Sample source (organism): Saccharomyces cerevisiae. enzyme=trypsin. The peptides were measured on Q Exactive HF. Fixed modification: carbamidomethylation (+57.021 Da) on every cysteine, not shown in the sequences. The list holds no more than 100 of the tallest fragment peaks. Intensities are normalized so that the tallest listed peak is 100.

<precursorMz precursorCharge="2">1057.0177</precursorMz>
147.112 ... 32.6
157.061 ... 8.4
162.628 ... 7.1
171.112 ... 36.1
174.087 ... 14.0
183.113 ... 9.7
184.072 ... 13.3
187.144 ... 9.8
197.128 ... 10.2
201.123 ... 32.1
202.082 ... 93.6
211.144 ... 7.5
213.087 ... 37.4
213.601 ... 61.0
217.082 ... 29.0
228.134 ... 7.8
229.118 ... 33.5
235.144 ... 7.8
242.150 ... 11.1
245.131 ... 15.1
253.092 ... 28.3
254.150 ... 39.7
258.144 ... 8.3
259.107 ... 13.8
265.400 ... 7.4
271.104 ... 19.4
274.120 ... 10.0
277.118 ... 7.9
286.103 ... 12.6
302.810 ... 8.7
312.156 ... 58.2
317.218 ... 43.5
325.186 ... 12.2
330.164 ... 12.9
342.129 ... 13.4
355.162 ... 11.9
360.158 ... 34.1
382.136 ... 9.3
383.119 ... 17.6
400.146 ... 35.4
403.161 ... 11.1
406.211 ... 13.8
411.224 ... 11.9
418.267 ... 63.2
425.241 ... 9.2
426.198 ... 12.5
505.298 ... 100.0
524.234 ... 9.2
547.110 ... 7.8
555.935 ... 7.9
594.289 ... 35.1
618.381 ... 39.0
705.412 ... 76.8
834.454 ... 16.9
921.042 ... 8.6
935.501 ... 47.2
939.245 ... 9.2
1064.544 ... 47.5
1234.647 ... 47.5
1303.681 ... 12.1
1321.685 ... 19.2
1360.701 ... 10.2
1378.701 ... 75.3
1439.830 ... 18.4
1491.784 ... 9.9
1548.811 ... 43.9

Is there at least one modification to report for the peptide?
No, nothing to report.

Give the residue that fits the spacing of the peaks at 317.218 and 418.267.
The difference is 101.049, which corresponds to threonine (T), residue mass 101.048.

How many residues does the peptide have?
21 amino acid residues.

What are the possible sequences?
NSSEFGLGSGIETESLSTGLK
Chance of being right: 0.99

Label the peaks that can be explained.
- 147.112: y1 +K
- 317.218: y3 +GL
- 418.267: y4 +T
- 505.298: y5 +S
- 618.381: y6 +L
- 705.412: y7 +S
- 834.454: y8 +E
- 935.501: y9 +T
- 1064.544: y10 +E
- 1234.647: y12 +GI
- 1321.685: y13 +S
- 1378.701: y14 +G
- 1491.784: y15 +L
- 1548.811: y16 +G
- 202.082: b2 +NS
- 1303.681: y13-H2O
- 1360.701: y14-H2O
- 184.072: b2-H2O
- 271.104: b3-H2O
- 400.146: b4-H2O
- 174.087: a2
- 171.112: int(GL)
- 183.113: int(SL-H2O)
- 201.123: int(SL)
- 217.082: int(SE)
- 228.134: int(GLG)
- 258.144: int(LGS)
- 259.107: int(EF-H2O)
- 277.118: int(EF)
- 312.156: int(ESL-H2O)
- 330.164: int(ESL)

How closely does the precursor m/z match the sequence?
We calculate m/z 1057.0184, so the error is -0.7 ppm.